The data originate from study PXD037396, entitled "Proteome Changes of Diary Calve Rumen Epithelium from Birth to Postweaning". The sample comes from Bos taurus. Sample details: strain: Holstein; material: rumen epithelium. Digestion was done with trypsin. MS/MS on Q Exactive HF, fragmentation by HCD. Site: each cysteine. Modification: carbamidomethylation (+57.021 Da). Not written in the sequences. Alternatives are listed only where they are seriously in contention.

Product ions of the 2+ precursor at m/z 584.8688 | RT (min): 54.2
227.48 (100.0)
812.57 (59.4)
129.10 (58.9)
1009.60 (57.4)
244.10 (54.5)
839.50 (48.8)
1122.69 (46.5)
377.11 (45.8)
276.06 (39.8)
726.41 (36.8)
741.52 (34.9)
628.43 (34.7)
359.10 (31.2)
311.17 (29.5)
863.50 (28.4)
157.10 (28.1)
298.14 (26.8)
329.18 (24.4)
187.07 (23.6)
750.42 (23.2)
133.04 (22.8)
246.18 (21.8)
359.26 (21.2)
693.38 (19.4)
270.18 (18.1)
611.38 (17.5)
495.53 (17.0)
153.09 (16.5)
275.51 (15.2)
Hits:
  ADGLALIGVLVK, probability 99%
Formula: C54H97N13O15
Mass error: +0.3 ppm
Order not shown by the fragments: A1-D2, I7-V9, V11-K12
Ion assignments:
  129.10 y1-H2O
  187.07 b2
  244.10 b3
  246.18 y2
  270.18 int(IGV)
  359.26 y3
  628.43 y6
  741.52 y7
  812.57 y8
Likely co-fragmented peptide: GVCDTVLGLLDTHLIK, charge 3, m/z 585.32; its peaks: b2 157.10, y6 726.41, y7 839.50, y9 1009.60, y10 1122.69